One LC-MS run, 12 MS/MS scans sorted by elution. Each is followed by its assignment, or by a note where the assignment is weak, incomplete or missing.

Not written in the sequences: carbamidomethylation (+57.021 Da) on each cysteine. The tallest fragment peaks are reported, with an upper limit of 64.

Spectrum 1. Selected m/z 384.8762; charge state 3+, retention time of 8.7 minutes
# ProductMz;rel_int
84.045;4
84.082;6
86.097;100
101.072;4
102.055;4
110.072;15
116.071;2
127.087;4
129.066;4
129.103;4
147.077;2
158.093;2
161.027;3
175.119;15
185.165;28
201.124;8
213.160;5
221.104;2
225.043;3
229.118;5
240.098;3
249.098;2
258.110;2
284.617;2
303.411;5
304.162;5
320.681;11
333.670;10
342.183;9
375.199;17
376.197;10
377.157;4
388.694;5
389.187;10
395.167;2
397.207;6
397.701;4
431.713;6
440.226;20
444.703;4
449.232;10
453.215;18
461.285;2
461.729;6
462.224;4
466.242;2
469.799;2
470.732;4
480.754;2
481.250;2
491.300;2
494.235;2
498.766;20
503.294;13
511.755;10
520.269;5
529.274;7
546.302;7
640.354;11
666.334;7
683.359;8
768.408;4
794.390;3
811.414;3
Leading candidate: IVEQHK(+43.01)AER 0.90
Matched intensity: 63%; Protein: Elongation factor G (fusA, A0A0S4KT37); Stretches of unproven order: none
Explained peaks: y1 at 175.119; y2 at 304.162; y3 at 375.199; y4 at 546.302; y5 at 683.359; y5 2+ at 342.183; y6 at 811.414; y7 2+ at 470.732; y8 2+ at 520.269; b2 at 213.160; y1-NH3 at 158.093; y4-NH3 at 529.274; y5-NH3 at 666.334; y5-NH3 2+ at 333.670; y6-NH3 at 794.390; y6-H2O 2+ at 397.207; y6-NH3 2+ at 397.701; y7-H2O 2+ at 461.729; y7-NH3 2+ at 462.224; y8-NH3 2+ at 511.755; b8-H2O 2+ at 480.754; a2 at 185.165; int(VE-CO) at 201.124; int(VE) at 229.118; int(EQ-H2O) at 240.098; int(EQ) at 258.110; int(EQH-H2O) at 377.157; int(EQH) at 395.167; int(VEQH) at 494.235; Imm-E-H2O at 84.045; Imm-L/I at 86.097; Imm-Q at 101.072; Imm-E at 102.055; Imm-H at 110.072

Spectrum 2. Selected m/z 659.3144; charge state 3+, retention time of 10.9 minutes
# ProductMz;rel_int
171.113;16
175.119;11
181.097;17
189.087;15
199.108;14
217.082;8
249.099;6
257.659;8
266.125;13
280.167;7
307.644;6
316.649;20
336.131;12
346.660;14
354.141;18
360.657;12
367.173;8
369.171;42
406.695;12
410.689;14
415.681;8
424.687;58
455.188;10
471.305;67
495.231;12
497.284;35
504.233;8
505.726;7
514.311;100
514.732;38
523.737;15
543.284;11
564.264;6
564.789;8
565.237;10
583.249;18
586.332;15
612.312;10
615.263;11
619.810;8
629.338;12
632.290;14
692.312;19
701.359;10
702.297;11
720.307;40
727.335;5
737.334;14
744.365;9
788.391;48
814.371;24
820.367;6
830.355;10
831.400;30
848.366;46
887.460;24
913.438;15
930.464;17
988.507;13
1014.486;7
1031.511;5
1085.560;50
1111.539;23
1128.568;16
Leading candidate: SEHTQHQPTVSDDPK(+43.01)AR 0.90
Matched intensity: 67%; Protein: DUF3386 family protein (NITINOP_3026, A0A0S4KXS5); Stretches of unproven order: S1-E2, P14-A16
Explained peaks: y1 at 175.119; y4 at 514.311; y4 2+ at 257.659; y5 at 629.338; y6 at 744.365; y7 at 831.400; y8 at 930.464; y9 at 1031.511; y10 at 1128.568; y10 2+ at 564.789; b2 at 217.082; b3 at 354.141; b4 at 455.188; b5 at 583.249; b6 at 720.307; b6 2+ at 360.657; b7 at 848.366; b7 2+ at 424.687; b9 2+ at 523.737; y4-NH3 at 497.284; y5-NH3 at 612.312; y6-NH3 at 727.335; y7-NH3 at 814.371; y8-NH3 at 913.438; y9-NH3 at 1014.486; y10-NH3 at 1111.539; y11-H2O 2+ at 619.810; b3-H2O at 336.131; b5-H2O at 565.237; b6-H2O at 702.297; b7-H2O at 830.355; b7-H2O 2+ at 415.681; b9-H2O 2+ at 514.732; b10-H2O 2+ at 564.264; a2 at 189.087; a6 at 692.312; a7 at 820.367; int(PT-CO) at 171.113; int(PT-H2O) at 181.097; int(PT) at 199.108; int(QH) at 266.125; int(HTQ) at 367.173; int(TQHQ) at 495.231; int(HTQH) at 504.233; int(PTVSDD) at 615.263

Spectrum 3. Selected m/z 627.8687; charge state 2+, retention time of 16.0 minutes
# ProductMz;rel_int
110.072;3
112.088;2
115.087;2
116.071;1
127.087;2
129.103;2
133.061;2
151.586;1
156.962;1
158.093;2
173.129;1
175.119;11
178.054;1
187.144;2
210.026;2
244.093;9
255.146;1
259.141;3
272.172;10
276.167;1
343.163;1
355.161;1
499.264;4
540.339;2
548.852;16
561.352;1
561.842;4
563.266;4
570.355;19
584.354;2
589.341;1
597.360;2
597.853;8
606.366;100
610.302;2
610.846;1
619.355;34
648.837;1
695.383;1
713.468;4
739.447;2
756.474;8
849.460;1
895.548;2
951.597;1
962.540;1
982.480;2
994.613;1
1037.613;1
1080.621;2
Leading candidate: DQVRPVK(+43.01)ITR 0.90
Matched intensity: 37%; Protein: Ribonuclease PH (rph, A0A0S4KVY6); Stretches of unproven order: P5-V6, K7-I8
Explained peaks: y1 at 175.119; y2 at 276.167; y6 at 756.474; y9 2+ at 570.355; b2 at 244.093; b3 at 343.163; b4 at 499.264; b6 at 695.383; b9 at 1080.621; y1-NH3 at 158.093; y2-NH3 at 259.141; y6-NH3 at 739.447; y7-NH3 at 895.548; y8-NH3 at 994.613; y9-H2O 2+ at 561.352; y9-NH3 2+ at 561.842; b7-NH3 at 849.460; b8-NH3 at 962.540; parent-NH3 2+ at 619.355; Imm-R-NH3 at 112.088

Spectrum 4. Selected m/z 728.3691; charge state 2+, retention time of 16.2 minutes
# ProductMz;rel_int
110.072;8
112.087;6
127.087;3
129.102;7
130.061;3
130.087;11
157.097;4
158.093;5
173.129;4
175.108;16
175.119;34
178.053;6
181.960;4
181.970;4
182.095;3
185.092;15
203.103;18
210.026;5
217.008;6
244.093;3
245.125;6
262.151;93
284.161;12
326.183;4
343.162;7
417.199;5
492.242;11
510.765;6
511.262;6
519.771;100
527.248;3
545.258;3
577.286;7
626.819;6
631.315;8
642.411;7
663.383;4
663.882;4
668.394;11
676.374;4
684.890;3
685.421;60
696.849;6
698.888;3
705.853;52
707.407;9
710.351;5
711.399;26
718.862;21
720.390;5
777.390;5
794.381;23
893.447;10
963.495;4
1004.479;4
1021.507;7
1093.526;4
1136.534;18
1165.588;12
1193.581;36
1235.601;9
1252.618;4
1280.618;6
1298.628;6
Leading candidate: TTVDQVYRTESR via the M+1 peak 0.99
Matched intensity: 64%; Protein: RNA polymerase subunit sigma-24 (NITINOP_1532, A0A0S4KVU3); Stretches of unproven order: V6-R8, T9-E10
Explained peaks: y1 at 175.119; y2 at 262.151; y4 at 492.242; y8 2+ at 519.771; y9 2+ at 577.286; y10 2+ at 626.819; b2 at 203.103; b4 at 417.199; b5 at 545.258; b8 at 963.495; b10 at 1193.581; b11 at 1280.618; y1-NH3 at 158.093; y2-NH3 at 245.125; y5-NH3 at 631.315; y6-NH3 at 794.381; y7-NH3 at 893.447; y8-NH3 at 1021.507; y8-H2O 2+ at 510.765; y8-NH3 2+ at 511.262; y9-NH3 at 1136.534; y10-NH3 at 1235.601; b2-H2O at 185.092; b3-H2O at 284.161; b5-H2O at 527.248; a2 at 175.108; a10 at 1165.588; a11 at 1252.618; parent-H2O 2+ at 718.862; int(DQ) at 244.093; int(VDQ) at 343.162; Imm-R-NH3 at 112.087

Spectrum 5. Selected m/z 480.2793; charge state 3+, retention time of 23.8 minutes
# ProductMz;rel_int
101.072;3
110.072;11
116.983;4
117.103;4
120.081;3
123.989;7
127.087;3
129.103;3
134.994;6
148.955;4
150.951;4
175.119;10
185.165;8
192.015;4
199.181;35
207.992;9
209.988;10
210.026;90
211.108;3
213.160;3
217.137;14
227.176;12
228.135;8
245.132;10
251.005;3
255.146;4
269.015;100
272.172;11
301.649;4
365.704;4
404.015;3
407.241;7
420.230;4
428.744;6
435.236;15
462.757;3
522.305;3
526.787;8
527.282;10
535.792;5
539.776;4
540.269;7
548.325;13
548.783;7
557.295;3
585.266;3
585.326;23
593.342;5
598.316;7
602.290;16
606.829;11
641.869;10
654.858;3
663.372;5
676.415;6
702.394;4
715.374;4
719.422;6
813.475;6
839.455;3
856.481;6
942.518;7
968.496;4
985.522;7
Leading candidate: ILVQEHK(+43.01)IYPR 0.90
Matched intensity: 30%; Protein: Phosphoribosylglycinamide formyltransferase (purN, A0A0S4KT45); Stretches of unproven order: none
Explained peaks: y1 at 175.119; y2 at 272.172; y3 at 435.236; y4 at 548.325; y5 at 719.422; y6 at 856.481; y6 2+ at 428.744; y7 at 985.522; y8 2+ at 557.295; y9 2+ at 606.829; y10 2+ at 663.372; b2 at 227.176; y2-NH3 at 255.146; y6-NH3 at 839.455; y6-NH3 2+ at 420.230; y7-NH3 at 968.496; y8-NH3 2+ at 548.783; y9-NH3 2+ at 598.316; y10-NH3 2+ at 654.858; b6-H2O at 702.394; a2 at 199.181; Imm-Q at 101.072; Imm-H at 110.072

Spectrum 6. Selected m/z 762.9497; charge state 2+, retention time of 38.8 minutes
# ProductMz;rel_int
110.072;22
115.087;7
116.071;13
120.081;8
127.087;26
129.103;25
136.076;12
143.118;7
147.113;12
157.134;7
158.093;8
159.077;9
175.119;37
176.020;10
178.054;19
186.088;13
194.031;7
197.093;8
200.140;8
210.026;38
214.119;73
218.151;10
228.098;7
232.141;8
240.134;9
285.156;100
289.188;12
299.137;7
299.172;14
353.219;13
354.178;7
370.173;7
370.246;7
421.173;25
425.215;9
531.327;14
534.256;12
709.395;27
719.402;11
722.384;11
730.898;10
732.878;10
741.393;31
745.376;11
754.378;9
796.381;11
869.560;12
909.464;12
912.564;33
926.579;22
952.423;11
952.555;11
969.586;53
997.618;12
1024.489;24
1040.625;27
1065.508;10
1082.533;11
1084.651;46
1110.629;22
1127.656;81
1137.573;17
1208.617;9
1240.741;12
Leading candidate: VNAISAGPIK(+43.01)TLAAR 0.90
Matched intensity: 43%; Protein: Enoyl-[acyl-carrier-protein] reductase [NADH] (fabI, A0A0S4KR41); Stretches of unproven order: V1-N2, P8-K10, T11-A14
Explained peaks: y1 at 175.119; y5 at 531.327; y8 at 912.564; y9 at 969.586; y10 at 1040.625; y11 at 1127.656; y12 at 1240.741; b2 at 214.119; b3 at 285.156; y1-NH3 at 158.093; y9-NH3 at 952.555; y11-NH3 at 1110.629; b2-NH3 at 197.093; int(SA) at 159.077; int(NA) at 186.088; int(NAI) at 299.172

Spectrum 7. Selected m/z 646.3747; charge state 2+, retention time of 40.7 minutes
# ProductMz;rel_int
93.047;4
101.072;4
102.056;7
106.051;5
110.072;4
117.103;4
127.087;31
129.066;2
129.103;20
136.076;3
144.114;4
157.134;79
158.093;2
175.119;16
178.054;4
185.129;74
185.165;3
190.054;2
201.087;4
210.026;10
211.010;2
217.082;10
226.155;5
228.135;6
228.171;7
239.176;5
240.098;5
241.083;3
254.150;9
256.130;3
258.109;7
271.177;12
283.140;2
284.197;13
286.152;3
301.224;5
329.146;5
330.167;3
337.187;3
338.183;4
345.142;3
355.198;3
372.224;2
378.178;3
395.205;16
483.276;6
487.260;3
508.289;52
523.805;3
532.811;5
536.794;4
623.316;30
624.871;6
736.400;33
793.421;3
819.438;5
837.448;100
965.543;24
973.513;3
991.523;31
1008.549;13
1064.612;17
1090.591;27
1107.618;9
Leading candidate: AIVK(+43.01)TLDLGYR 0.85
Matched intensity: 66%; Protein: 3-isopropylmalate dehydrogenase (leuB, A0A0S4KTR1); Stretches of unproven order: A1-I2
Explained peaks: y1 at 175.119; y2 at 338.183; y3 at 395.205; y4 at 508.289; y5 at 623.316; y6 at 736.400; y7 at 837.448; y8 at 1008.549; y9 at 1107.618; b2 at 185.129; b3 at 284.197; y1-NH3 at 158.093; y3-NH3 at 378.178; y7-H2O at 819.438; y8-NH3 at 991.523; y9-NH3 at 1090.591; a2 at 157.134; int(VK(+43.01)) at 271.177; int(TLD) at 330.167; int(VK(+43.01)T) at 372.224; Imm-Y at 136.076

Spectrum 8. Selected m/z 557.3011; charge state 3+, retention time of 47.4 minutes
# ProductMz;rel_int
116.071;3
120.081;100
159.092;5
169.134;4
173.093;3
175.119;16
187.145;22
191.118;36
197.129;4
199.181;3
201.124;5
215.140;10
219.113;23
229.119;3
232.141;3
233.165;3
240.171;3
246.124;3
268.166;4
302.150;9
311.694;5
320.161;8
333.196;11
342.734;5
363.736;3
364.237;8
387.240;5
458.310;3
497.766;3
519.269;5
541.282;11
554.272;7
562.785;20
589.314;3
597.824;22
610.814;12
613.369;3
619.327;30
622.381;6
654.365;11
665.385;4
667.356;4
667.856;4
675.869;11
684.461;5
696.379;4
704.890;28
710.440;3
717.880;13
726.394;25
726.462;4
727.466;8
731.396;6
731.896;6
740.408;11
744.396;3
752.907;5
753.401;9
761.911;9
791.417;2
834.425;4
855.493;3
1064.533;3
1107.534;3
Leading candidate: FATILSWADK(+43.01)YRR 0.75
Explained peaks: y1 at 175.119; y4 at 665.385; y4 2+ at 333.196; y7 2+ at 519.269; y8 2+ at 562.785; y9 2+ at 619.327; y10 2+ at 675.869; y11 2+ at 726.394; y12 2+ at 761.911; b2 at 219.113; b3 at 320.161; y6-NH3 at 834.425; y8-NH3 at 1107.534; y8-NH3 2+ at 554.272; y9-NH3 2+ at 610.814; y10-NH3 2+ at 667.356; y11-NH3 2+ at 717.880; y12-H2O 2+ at 752.907; y12-NH3 2+ at 753.401; b3-H2O at 302.150; a2 at 191.118; int(AT) at 173.093; int(TI-CO) at 187.145; int(TI-H2O) at 197.129; int(LS) at 201.124; int(TI) at 215.140; Imm-F at 120.081; Imm-W at 159.092; y10-NH3 2+ isotope at 667.856

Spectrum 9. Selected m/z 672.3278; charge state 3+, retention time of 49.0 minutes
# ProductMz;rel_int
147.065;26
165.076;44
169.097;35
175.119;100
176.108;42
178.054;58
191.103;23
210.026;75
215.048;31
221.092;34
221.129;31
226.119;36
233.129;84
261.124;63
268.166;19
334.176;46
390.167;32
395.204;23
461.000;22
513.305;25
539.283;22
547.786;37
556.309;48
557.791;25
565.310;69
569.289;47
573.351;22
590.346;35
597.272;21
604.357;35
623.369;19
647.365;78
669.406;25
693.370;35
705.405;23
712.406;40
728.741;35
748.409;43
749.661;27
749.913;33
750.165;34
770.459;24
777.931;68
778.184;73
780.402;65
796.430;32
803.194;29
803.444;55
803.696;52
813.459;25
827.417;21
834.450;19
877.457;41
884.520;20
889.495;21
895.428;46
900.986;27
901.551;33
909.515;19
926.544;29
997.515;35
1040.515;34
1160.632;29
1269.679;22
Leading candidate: GAGTPAVFSANFDSGAGLYGR 0.90
Matched intensity: 14%; Protein: Short chain amide porin (NITINOP_2921, A0A0S4KUZ2); Stretches of unproven order: G1-F12, G15-A16, G17-L18, Y19-G20
Explained peaks: y1 at 175.119; y3 at 395.204; y5 at 565.310; y7 at 693.370; y8 at 780.402; y9 at 895.428

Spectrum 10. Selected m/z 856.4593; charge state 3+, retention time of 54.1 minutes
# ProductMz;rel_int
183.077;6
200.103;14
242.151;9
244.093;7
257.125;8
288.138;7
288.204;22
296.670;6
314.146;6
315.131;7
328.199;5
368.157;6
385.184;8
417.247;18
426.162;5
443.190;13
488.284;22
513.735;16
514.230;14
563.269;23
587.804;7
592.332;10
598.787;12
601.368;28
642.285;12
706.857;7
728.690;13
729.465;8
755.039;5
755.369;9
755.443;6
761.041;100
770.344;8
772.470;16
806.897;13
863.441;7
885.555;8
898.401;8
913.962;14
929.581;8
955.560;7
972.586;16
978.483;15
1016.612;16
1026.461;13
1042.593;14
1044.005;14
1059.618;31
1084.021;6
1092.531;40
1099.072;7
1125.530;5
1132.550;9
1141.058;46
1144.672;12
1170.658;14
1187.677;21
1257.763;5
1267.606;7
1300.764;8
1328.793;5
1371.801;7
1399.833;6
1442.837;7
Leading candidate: AQNEAQQQQVAALQSSLK(+43.01)LAELR 0.90
Matched intensity: 46%; Protein: Outer membrane protein OprM (oprM, A0A0S4KS28); Stretches of unproven order: A1-Q2, L22-R23
Explained peaks: y2 at 288.204; y3 at 417.247; y4 at 488.284; y5 at 601.368; y6 at 772.470; y7 at 885.555; y8 at 972.586; y9 at 1059.618; y10 at 1187.677; y11 at 1300.764; y12 at 1371.801; y13 at 1442.837; b2 at 200.103; b3 at 314.146; b4 at 443.190; b5 at 514.230; b6 at 642.285; b7 at 770.344; b8 at 898.401; b9 at 1026.461; b10 at 1125.530; b12 at 1267.606; y6-NH3 at 755.443; y8-NH3 at 955.560; y9-NH3 at 1042.593; y10-NH3 at 1170.658; b2-NH3 at 183.077; b4-NH3 at 426.162; int(LQ) at 242.151; int(NE) at 244.093; int(QQ) at 257.125; int(NEA) at 315.131; int(QQQ) at 385.184

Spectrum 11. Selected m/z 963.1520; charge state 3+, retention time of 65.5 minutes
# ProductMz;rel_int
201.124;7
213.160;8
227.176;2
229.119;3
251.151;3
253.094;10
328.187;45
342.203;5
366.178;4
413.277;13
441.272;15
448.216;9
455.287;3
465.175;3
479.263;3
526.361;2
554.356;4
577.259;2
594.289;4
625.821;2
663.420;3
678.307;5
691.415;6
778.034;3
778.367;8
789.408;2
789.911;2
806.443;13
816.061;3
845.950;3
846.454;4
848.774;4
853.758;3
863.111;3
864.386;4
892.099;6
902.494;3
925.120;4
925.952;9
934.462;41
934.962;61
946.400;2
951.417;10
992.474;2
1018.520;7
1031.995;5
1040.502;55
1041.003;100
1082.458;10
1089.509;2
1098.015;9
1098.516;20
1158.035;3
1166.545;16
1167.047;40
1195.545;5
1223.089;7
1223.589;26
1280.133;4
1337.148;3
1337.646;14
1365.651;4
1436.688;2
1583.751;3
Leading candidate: LVDILHDPDQRFAGLLMSWTESGER via the M+2 peak 0.99
Matched intensity: 93%; Protein: Ammonia monooxygenase, subunit B (amoB, A0A0S4KWM9); Stretches of unproven order: L1-V2, P8-D9, Q10-R11, S22-R25
Explained peaks: y4 at 448.216; y5 at 577.259; y6 at 678.307; y7 at 864.386; y8 at 951.417; y9 at 1082.458; y10 at 1195.545; y12 at 1365.651; y13 at 1436.688; y14 at 1583.751; y16 2+ at 934.462; y18 2+ at 1040.502; y19 2+ at 1098.015; y20 2+ at 1166.545; y21 2+ at 1223.089; y23 2+ at 1337.148; b2 at 213.160; b3 at 328.187; b4 at 441.272; b5 at 554.356; b6 at 691.415; b7 at 806.443; b9 at 1018.520; b14 2+ at 789.408; b15 2+ at 845.950; b16 2+ at 902.494; y16-NH3 2+ at 925.952; y18-NH3 2+ at 1031.995; y19-NH3 2+ at 1089.509; y20-NH3 2+ at 1158.035; a4 at 413.277; a5 at 526.361; a6 at 663.420; int(DI-CO) at 201.124; int(IL) at 227.176; int(DI) at 229.119; int(LH) at 251.151; int(HD) at 253.094; int(DIL) at 342.203; int(LHD) at 366.178; int(HDPD) at 465.175; int(DILH) at 479.263; b14 2+ isotope at 789.911; b15 2+ isotope at 846.454; y16 2+ isotope at 934.962; y18 2+ isotope at 1041.003; y19 2+ isotope at 1098.516; y20 2+ isotope at 1167.047; y21 2+ isotope at 1223.589; y23 2+ isotope at 1337.646

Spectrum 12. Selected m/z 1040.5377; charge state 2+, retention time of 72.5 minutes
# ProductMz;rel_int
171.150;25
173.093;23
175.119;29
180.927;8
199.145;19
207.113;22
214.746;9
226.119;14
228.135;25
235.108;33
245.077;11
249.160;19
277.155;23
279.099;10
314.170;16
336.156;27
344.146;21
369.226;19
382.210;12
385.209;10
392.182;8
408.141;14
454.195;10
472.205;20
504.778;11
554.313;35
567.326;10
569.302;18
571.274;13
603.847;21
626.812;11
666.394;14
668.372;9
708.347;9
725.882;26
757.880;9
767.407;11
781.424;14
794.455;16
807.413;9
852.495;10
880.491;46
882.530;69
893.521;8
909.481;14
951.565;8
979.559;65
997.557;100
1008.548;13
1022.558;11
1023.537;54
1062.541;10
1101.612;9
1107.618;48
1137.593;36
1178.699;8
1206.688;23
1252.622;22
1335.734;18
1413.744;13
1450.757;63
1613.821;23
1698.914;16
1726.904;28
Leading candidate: VVDPERAIVQVEDYLYAT 0.99
Matched intensity: 48%; Protein: Protein QmcA (NITINOP_1306, A0A0S4KSJ5); Cleavage: one end was not made by the enzyme; Stretches of unproven order: P4-A7, Y16-T18
Explained peaks: b2 at 199.145; b3 at 314.170; b7 at 767.407; b8 at 880.491; b9 at 979.559; b10 at 1107.618; b10 2+ at 554.313; b11 at 1206.688; b11 2+ at 603.847; b12 at 1335.734; b12 2+ at 668.372; b13 at 1450.757; b13 2+ at 725.882; b14 at 1613.821; b14 2+ at 807.413; b15 at 1726.904; y2-H2O at 173.093; y3-H2O at 336.156; a2 at 171.150; a8 at 852.495; a9 at 951.565; a11 at 1178.699; a15 at 1698.914; int(VED) at 344.146; int(DYL) at 392.182; int(EDY) at 408.141; int(QVED) at 472.205; int(PERAI) at 567.326; int(PERAIV) at 666.394

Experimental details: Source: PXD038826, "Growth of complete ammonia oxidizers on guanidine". The sample was prepared from Candidatus Nitrospira inopinata. Digested with trypsin. The measurements used Q Exactive HF as the mass spectrometer and HCD for fragmentation.